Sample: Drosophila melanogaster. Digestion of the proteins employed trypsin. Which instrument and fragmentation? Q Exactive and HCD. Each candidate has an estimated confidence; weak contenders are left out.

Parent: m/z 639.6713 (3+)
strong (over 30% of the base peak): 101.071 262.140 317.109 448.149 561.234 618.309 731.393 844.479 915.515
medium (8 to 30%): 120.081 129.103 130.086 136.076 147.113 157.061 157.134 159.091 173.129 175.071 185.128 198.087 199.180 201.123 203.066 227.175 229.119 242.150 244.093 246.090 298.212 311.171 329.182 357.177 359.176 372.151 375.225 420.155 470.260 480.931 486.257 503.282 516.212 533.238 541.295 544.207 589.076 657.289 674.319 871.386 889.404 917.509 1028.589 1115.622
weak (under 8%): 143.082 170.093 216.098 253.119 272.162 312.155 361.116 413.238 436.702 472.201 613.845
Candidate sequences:
1. SDNMIIQSIALLDQLDK | confident
Mods: none
Formula: C82H141N21O29S
Calculated monoisotopic mass: 1915.9925 Da
Mass error: -0.2 ppm
Bonds covered: 15 of 16
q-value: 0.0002
Protein: Nucleolar protein 56 (Nop56, Q8IGT5)
Order taken from the database: S1-D2
Annotation: Q immonium 101.071; y1-H2O+ 129.103; y1-NH3+ 130.086; y1+ 147.113; IA-CO internal 157.134; SI-CO internal 173.129; a2+ 175.071; IA internal 185.128; QS-H2O internal 198.087; II-CO internal 199.180; SI internal 201.123; b2+ 203.066; QS internal 216.098; II internal 227.175; LD internal 229.119; IQ internal 242.150; DQ internal 244.093; NM internal 246.090; y2+ 262.140; SIA internal 272.162; IAL internal 298.212; IQS-H2O internal 311.171; b3+ 317.109; IQS internal 329.182; LDQ internal 357.177; NMI internal 359.176; DNM internal 361.116; y3+ 375.225; ALLD internal 413.238; a4+ 420.155; b4+ 448.149; LLDQ internal 470.260; DQLD internal 472.201; y4-NH3+ 486.257; y4+ 503.282; a5+ 533.238; b5-NH3+ 544.207; b5+ 561.234; y5+ 618.309; b6-NH3+ 657.289; b6+ 674.319; y6+ 731.393; y7+ 844.479; b8+ 889.404; y8+ 915.515; y9+ 1028.589; y10+ 1115.622